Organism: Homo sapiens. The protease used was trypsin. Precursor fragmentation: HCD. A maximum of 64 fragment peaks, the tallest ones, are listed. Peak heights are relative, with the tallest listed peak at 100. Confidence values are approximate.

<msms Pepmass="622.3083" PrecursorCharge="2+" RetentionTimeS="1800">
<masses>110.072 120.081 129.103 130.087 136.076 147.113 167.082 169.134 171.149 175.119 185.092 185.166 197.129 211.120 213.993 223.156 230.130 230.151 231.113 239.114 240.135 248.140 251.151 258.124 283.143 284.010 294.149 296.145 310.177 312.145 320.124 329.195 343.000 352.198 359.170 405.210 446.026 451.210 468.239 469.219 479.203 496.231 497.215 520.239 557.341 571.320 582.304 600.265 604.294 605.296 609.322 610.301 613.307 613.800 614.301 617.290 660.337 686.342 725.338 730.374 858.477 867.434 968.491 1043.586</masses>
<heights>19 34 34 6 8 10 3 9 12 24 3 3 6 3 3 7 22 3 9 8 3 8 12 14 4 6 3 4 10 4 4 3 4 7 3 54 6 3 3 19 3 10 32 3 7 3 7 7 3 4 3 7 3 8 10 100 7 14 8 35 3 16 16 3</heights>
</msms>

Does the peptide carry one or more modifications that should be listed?
The answer is no.

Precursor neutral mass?
1242.602 Da, obtained as 2 × (m/z − 1.00728).

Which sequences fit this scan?
QFTHLPDTER
Match probability: 0.99
Competing matches: none close

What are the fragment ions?
y1 (175.119), y3 (405.210), y4 (520.239), y5 (617.290), y6 (730.374), y7 (867.434), y5-NH3 (600.265), b2-H2O (258.124), b3-H2O (359.170), b4-H2O (496.231), b4-NH3 (497.215), b5-H2O (609.322), b5-NH3 (610.301), a2 (248.140), parent-H2O++ (613.307), parent-NH3++ (613.800), internal-TH-CO (211.120), internal-HL-CO (223.156), internal-TH (239.114), internal-HL (251.151), internal-THL (352.198), immonium H (110.072), immonium F (120.081), parent-NH3++ 13C (614.301)

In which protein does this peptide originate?
Protein Aster-C (GRAMD1C, Q8IYS0), residues 74 to 83.

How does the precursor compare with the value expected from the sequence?
The expected m/z is 622.3069, making the error +2.2 ppm.